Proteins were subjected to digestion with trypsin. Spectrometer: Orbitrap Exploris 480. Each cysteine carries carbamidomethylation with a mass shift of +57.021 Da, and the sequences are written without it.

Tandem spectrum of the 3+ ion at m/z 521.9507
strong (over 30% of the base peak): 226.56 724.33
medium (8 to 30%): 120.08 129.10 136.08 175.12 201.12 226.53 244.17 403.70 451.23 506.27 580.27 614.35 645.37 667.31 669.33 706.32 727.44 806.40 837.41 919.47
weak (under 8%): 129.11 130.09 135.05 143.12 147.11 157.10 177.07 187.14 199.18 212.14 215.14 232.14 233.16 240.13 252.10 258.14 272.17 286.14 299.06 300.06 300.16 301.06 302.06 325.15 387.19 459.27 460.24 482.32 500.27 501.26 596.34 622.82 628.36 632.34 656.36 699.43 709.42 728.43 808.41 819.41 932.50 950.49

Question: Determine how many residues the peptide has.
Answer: 14 residues in total.

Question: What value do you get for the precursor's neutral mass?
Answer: By the relation M = (m/z − 1.00728) × 3, M is 1562.830 Da.

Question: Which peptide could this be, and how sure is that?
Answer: VKTVGELIGSEFER
Confidence: confident

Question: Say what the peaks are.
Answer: 120.08: imm F, 129.10: VG-CO internal, 129.11: imm R, 157.10: VG internal, 175.12: y1, 201.12: TV internal, 240.13: TVG-H2O internal, 258.14: TVG internal, 300.16: GEL internal, 325.15: y5-H2O^2, 387.19: TVGE internal, 451.23: y3, 580.27: y4, 596.34: b6-H2O, 614.35: b6, 667.31: y5, 706.32: y6-H2O, 709.42: b7-H2O, 724.33: y6, 727.44: b7, 819.41: y7-H2O, 837.41: y7, 932.50: y8-H2O, 950.49: y8

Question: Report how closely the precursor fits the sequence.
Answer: Calculated m/z 521.9508 implies an error of -0.1 ppm.